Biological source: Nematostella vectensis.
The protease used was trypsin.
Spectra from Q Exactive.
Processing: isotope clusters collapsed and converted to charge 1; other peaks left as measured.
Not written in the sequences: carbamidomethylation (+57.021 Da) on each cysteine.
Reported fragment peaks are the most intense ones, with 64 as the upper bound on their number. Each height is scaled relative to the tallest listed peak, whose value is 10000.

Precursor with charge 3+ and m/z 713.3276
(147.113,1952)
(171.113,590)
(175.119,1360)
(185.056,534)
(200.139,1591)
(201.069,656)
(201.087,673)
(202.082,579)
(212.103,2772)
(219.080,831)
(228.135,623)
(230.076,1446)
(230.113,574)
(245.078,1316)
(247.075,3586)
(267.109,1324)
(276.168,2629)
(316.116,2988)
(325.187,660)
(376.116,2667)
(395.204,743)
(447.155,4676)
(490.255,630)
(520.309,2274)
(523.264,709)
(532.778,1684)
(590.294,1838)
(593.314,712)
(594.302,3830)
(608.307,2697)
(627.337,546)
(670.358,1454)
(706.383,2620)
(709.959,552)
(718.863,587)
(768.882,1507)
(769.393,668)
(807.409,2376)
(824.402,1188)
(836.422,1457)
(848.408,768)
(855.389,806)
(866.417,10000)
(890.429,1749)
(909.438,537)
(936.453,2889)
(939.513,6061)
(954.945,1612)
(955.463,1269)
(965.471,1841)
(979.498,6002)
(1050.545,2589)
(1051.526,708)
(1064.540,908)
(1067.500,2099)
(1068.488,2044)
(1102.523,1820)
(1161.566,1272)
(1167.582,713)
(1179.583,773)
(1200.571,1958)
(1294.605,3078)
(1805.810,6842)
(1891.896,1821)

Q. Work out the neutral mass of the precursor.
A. Subtract 1.00728 from the m/z and multiply the result by 3: 2136.961 Da.

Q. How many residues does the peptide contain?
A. 18 residues.

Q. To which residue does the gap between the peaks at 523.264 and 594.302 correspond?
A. It works out to 71.038, which fits alanine (A) (residue mass 71.037).

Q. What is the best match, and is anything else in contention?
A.
#1 NDEDQTEIEKENVAQGYR, confident, 99%

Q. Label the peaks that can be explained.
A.
  175.119 y1
  395.204 y3
  523.264 y4
  594.302 y5
  807.409 y7
  936.453 y8
  1064.540 y9
  532.778 y9²⁺
  768.882 y13²⁺
  890.429 y15²⁺
  954.945 y16²⁺
  230.076 b2
  824.402 y14-NH3²⁺
  202.082 a2

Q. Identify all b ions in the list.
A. b2.

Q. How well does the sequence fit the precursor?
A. Theoretical m/z 713.3259; mass error +2.3 ppm.

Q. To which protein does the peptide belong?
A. Ku domain-containing protein (NEMVEDRAFT_v1g245417, A7SI21), residues 98 to 115.

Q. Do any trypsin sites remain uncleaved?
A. Uncut after K10; total 1.